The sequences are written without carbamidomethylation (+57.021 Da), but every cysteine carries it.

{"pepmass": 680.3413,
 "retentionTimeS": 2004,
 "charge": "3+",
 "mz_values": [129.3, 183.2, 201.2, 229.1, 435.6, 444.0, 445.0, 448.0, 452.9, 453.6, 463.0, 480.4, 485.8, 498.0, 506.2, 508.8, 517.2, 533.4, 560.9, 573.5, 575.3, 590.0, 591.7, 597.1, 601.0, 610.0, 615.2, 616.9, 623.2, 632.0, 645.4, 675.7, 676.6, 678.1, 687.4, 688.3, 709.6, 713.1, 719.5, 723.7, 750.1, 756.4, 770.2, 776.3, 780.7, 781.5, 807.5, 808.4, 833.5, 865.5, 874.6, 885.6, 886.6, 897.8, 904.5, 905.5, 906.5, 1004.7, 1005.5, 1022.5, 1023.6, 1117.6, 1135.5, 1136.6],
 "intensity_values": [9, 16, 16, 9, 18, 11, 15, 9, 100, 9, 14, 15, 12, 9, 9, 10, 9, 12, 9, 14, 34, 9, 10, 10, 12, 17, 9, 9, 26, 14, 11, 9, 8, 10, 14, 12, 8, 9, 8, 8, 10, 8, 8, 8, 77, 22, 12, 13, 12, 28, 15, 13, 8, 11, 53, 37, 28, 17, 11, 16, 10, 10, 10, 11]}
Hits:
1. EVEQNHWVIPGSEHHLK (confidence 90%)
Molecular formula: C91H135N27O27 | Precursor error: -0.0 ppm | Intensity explained: 27% | Backbone bonds with an ion: 4 of 16 | Taxon: Methylorubrum extorquens | Measured neutral mass: 2038.002 Da | Order not shown by the fragments: E1-V2, E3-V8, G11-K17
Fragment assignments: 229.1 b2, 452.9 y8++, 616.9 b10++, 645.4 b11++ or y5-H2O, 709.6 a6, 807.5 y7, 904.5 y8, 905.5 y8 iso1, 1022.5 b8, 1023.6 b8 iso1, 1135.5 b9

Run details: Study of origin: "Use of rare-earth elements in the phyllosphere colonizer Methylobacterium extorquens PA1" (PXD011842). Sample species: Methylorubrum extorquens PA1. Digested with trypsin. The peptide ions were fragmented by HCD; the mass spectrometer was Orbitrap Fusion. Fragment m/z values are accurate only to about 0.5.